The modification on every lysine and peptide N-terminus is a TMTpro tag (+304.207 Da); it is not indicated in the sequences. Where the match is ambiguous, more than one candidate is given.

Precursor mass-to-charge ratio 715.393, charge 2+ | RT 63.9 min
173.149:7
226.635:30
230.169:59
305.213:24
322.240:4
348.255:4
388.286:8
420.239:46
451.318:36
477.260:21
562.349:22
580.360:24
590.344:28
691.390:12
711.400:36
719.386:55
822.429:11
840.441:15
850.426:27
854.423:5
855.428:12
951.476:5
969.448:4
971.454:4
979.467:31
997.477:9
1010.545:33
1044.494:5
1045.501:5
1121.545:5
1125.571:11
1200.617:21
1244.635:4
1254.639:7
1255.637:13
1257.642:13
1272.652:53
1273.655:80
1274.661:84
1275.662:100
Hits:
#1 DGLEMEK (prob. 99%)
Formula: C49[13C]14H106N10[15N]4O20S | Matched intensity: 44% | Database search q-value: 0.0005 | From protein: Translationally-controlled tumor protein (Tpt1, P63028) | Residues: 165-171 | Organism: Mus musculus | Order not shown by the fragments: none
Explained peaks:
173.149:7 ?
226.635:30 ?
230.169:59 ?
305.213:24 tag ion
322.240:4 ?
348.255:4 ?
388.286:8 ?
420.239:46 b1
451.318:36 y1
477.260:21 b2
562.349:22 a3
580.360:24 y2
590.344:28 b3
691.390:12 a4
711.400:36 y3
719.386:55 b4
822.429:11 y4-18
840.441:15 y4
850.426:27 b5
854.423:5 ?
855.428:12 ?
951.476:5 a6
969.448:4 ?
971.454:4 ?
979.467:31 b6
997.477:9 ?
1010.545:33 y6
1044.494:5 ?
1045.501:5 ?
1121.545:5 ?
1125.571:11 ?
1200.617:21 ?
1244.635:4 ?
1254.639:7 ?
1255.637:13 ?
1257.642:13 ?
1272.652:53 ?
1273.655:80 ?
1274.661:84 ?
1275.662:100 ?

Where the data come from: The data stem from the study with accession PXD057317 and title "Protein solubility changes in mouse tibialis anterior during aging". The specimen is from Mus musculus. The study examines age-related changes in protein solubility (the insoluble proteome) in mouse tibialis anterior muscle. Soluble and insoluble tissue fractions from mice of different ages were labelled with 18-plex TMT, pooled, and fractionated before LC-MS/MS. Conditions of this sample: material: tibialis anterior muscle; fraction: 54. Enzymatic digestion was performed using trypsin. Fragmentation was carried out by HCD, with Orbitrap Exploris 480 as the instrument.